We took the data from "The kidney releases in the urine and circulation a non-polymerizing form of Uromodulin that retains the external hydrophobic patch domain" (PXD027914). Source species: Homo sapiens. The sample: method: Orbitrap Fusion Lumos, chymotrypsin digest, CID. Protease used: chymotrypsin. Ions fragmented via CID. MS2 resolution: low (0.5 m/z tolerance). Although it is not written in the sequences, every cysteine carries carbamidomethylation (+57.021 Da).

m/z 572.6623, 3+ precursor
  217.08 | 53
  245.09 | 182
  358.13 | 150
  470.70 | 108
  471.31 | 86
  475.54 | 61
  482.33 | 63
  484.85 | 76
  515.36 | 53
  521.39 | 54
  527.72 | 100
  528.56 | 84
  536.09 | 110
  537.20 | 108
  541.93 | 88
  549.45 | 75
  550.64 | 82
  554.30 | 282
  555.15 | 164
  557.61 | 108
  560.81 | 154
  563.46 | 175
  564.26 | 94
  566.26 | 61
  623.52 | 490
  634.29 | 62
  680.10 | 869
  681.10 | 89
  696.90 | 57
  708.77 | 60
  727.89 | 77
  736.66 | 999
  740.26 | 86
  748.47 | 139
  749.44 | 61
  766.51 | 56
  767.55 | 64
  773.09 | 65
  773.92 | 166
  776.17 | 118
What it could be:
#1 DEIIIRDLNIKINF [99%]
PTMs: none | Chemical formula: C78H130N20O23 | Theoretical neutral mass: 1714.9618 Da | Mass error: +1.9 ppm | Share of listed intensity explained: 57% | Backbone bonds with an ion: 7 of 13 | Protein match: Uromodulin (UMOD, P07911) | Protein positions: 410-423
What each peak is: a2 = 217.08 | b2 = 245.09 | b3 = 358.13 | b4 = 471.31 | b8^2 = 484.85 | y4 = 521.39 | b9^2 = 541.93 | y10^2 = 623.52 | y5 = 634.29 | y11^2 = 680.10 | y12^2 = 736.66 | y6 = 748.47 | y6 13C = 749.44 | b13^2 = 776.17